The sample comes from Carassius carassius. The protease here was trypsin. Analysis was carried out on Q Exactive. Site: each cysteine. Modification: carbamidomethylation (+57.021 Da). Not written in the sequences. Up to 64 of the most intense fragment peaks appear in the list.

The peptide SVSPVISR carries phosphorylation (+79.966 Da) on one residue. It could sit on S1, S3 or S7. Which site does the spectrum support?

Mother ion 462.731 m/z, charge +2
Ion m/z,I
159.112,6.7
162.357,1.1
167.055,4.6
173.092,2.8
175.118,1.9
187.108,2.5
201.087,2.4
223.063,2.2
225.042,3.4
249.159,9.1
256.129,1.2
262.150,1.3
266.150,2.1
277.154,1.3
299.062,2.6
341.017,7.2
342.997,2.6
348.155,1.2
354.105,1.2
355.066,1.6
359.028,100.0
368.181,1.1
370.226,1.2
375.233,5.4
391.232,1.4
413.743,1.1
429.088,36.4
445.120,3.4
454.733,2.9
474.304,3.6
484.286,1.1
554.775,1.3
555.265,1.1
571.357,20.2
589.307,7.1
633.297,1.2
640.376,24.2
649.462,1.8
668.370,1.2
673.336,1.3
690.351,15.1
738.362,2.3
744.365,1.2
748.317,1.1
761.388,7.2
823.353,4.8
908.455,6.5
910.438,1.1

The signal assigned to b2 at 187.108 and y6 at 738.362 is compatible with S3 and not with S1. There is a fit between y3 at 375.233, y4 at 474.304 and y5 at 571.357 and S3, and none between y3 at 375.233, y4 at 474.304 and y5 at 571.357 and S7. Site = S3; peptide = SVS[Phospho]PVISR.

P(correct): 0.99
Peaks accounted for: 159.112 -> a2, 175.118 -> y1, 187.108 -> b2, 256.129 -> b3-H3PO4, 262.150 -> y2, 354.105 -> b3, 370.226 -> y7-H3PO4 2+, 375.233 -> y3, 413.743 -> parent-H3PO4 2+, 474.304 -> y4, 571.357 -> y5, 640.376 -> y6-H3PO4, 738.362 -> y6